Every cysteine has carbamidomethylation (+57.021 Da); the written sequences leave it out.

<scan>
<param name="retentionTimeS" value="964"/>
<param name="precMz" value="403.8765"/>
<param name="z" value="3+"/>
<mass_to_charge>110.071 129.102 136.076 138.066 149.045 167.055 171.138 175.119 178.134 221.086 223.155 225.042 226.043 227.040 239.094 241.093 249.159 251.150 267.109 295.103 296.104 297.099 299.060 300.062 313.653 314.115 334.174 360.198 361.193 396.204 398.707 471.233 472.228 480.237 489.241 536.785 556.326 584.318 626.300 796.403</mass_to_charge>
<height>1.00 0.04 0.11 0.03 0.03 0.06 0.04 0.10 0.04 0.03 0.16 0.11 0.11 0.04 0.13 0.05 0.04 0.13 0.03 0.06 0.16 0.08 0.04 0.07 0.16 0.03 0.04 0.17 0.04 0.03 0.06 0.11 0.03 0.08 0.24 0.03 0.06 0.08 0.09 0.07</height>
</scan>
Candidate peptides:
1. HLYGLHEGQR - 0.99
Mass error: +2.2 ppm | Bond coverage: 8 of 9 | Source protein: Tenascin-X (TNXB, P22105) | Measured neutral mass: 1208.608 Da | Residues the ladder does not order: G8-Q9
Annotated peaks: 110.071 imm(H), 136.076 imm(Y), 175.119 y1, 223.155 a2, 251.150 b2, 267.109 int(HE), 313.653 y5(2+), 334.174 int(LYG), 360.198 y3, 361.193 b6(2+), 396.204 b3-H2O, 398.707 y7(2+), 471.233 b4, 480.237 y8(2+), 489.241 y4, 536.785 y9(2+), 556.326 a5, 584.318 b5, 626.300 y5, 796.403 y7

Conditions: The sample material stems from Homo sapiens. Recorded for this sample: material: urine; clinical group: healthy; extract: protein fraction (ultrafiltration retentate, digested); fraction: fraction 7-9; method: LC-MS/MS, Q Exactive. Fragmentation was done with HCD.